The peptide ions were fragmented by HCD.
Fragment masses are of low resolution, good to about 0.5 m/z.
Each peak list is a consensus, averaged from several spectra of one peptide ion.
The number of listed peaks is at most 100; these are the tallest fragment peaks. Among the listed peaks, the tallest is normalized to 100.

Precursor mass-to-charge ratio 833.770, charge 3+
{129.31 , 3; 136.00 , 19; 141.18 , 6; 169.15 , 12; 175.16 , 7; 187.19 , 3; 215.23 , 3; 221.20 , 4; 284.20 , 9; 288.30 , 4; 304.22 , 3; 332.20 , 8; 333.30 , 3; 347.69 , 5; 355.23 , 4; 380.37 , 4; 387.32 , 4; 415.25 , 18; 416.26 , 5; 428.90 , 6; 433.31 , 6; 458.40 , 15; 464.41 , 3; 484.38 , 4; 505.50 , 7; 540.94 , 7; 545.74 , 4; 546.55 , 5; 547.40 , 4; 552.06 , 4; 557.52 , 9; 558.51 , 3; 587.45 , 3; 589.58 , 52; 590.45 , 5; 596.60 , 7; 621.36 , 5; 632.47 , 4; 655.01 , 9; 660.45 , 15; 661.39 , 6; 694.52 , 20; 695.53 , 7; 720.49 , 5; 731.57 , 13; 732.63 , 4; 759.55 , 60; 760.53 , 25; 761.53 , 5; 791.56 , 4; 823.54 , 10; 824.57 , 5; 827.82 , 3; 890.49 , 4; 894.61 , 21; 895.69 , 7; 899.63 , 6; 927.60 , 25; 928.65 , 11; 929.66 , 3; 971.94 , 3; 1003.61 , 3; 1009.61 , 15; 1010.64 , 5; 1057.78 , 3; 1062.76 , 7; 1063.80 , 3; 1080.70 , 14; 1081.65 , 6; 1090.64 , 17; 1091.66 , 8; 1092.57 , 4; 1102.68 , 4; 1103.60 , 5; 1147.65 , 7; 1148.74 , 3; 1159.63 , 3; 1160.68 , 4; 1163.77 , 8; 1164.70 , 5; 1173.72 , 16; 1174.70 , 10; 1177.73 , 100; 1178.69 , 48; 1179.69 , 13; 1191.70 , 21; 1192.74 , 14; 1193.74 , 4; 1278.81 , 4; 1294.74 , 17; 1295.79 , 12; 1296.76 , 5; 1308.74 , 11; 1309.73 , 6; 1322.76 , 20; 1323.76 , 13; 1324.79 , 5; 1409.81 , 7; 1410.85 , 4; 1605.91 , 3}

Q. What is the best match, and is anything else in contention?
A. RFGWIVPAYTMPADAEHVAVLR
Confidence: 0.99

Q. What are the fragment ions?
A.
175.16	y(1)
288.30	y(2)
387.32	y(3)
458.40	y(4)
557.52	y(5)
694.52	y(6)
823.54	y(7)
894.61	y(8)
1009.61	y(9)
505.50	y(9)²⁺
1080.70	y(10)
540.94	y(10)²⁺
1177.73	y(11)
589.58	y(11)²⁺
1308.74	y(12)
655.01	y(12)²⁺
1409.81	y(13)
304.22	b(2)
660.45	b(5)
759.55	b(6)
380.37	b(6)²⁺
428.90	b(7)²⁺
927.60	b(8)
464.41	b(8)²⁺
1090.64	b(9)
1191.70	b(10)
1322.76	b(11)
1605.91	b(14)
1160.68	y(11)-NH3
1173.72	b(10)-H2O
632.47	a(5)
731.57	a(6)
899.63	a(8)
1294.74	a(11)
558.51	y(5) 13C
661.39	b(5) 13C
695.53	y(6) 13C
760.53	b(6) 13C
824.57	y(7) 13C
895.69	y(8) 13C
928.65	b(8) 13C
1010.64	y(9) 13C
1081.65	y(10) 13C
1091.66	b(9) 13C
1178.69	y(11) 13C
1192.74	b(10) 13C
1309.73	y(12) 13C
1323.76	b(11) 13C
1410.85	y(13) 13C

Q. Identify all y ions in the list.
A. y1, y2, y3, y4, y5, y6, y7, y8, y9, y10, y11, y12 and y13.

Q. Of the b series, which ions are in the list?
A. b2, b5, b6, b7, b8, b9, b10, b11 and b14.

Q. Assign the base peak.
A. The peak at m/z 1177.73 comes from y(11), that is, the last 11 residues (PADAEHVAVLR), charge 1+.